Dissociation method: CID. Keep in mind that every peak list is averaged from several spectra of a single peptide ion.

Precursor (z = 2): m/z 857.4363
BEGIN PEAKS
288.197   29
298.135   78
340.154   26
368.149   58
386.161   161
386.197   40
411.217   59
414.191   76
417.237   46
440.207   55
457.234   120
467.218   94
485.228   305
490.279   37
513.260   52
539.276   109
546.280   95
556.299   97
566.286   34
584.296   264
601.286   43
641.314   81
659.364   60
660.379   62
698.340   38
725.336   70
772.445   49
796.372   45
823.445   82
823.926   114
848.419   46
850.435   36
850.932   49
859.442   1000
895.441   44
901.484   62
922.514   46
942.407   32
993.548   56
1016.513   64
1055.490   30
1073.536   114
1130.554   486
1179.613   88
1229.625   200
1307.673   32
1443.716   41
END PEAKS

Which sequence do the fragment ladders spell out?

Charge 2+ and m/z 857.4363 put the neutral mass of the precursor at 1712.858 Da.

The y series goes from the C-terminus, and its starting value is water plus a proton (19.018):
y2 288.197: +269.179 = a gap that could be L/I + R
y3 417.237: +129.040 = E
y4 546.280: +129.043 = E
y5 659.364: +113.084 = L/I
y6 772.445: +113.081 = L/I
y7 901.484: +129.039 = E
y8 1016.513: +115.029 = D
y9 1073.536: +57.023 = G
y10 1130.554: +57.018 = G
y11 1229.625: +99.071 = V
y13 1443.716: +214.091 = a gap that could be D + V
How far from the last y ion to MH+? 270.15 = a gap that could be N + R

b series, N-terminal end first, starting from the mass of a proton (1.007):
b 386.161: +385.154 = a stretch that the mass alone does not identify
b 485.228: +99.067 = V
b 584.296: +99.068 = V
b 641.314: +57.018 = G
b 698.340: +57.026 = G
b 942.407: +244.067 = a gap that could be D + E
b 1055.490: +113.083 = L/I

b 386.161 plus y 1443.716 differs from the neutral mass plus two protons by 115.00 = D

These singly charged ions give only part of the sequence: (270.15 Da)DVVGGDELLEE(269.179 Da). I and L are not distinguished.

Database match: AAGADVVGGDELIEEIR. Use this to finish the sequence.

270.15 Da is AAGA, whose residues add up to 270.133.
269.179 Da is IR, whose residues add up to 269.185.
Its calculated mass is 1712.858 Da, and the precursor gives 1712.858.

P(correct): 99%
Matched peaks: y(10) = 1130.55; b(6) = 485.23; b(7) = 584.30; y(11) = 1229.63; b(5) = 386.16; a(6) = 457.23; y(9) = 1073.54; a(7) = 556.30; y(4) = 546.28; b(6)-H2O = 467.22; b(8) = 641.31; y(8) = 1016.51; y(7) = 901.48; y(5) = 659.36; b(5)-H2O = 368.15; y(6) = 772.45; p-H2O^2 = 848.42; y(3) = 417.24; y(13) = 1443.72; b(9) = 698.34; b(7)-H2O = 566.29; b(11) = 942.41; b(12) = 1055.49; y(2) = 288.20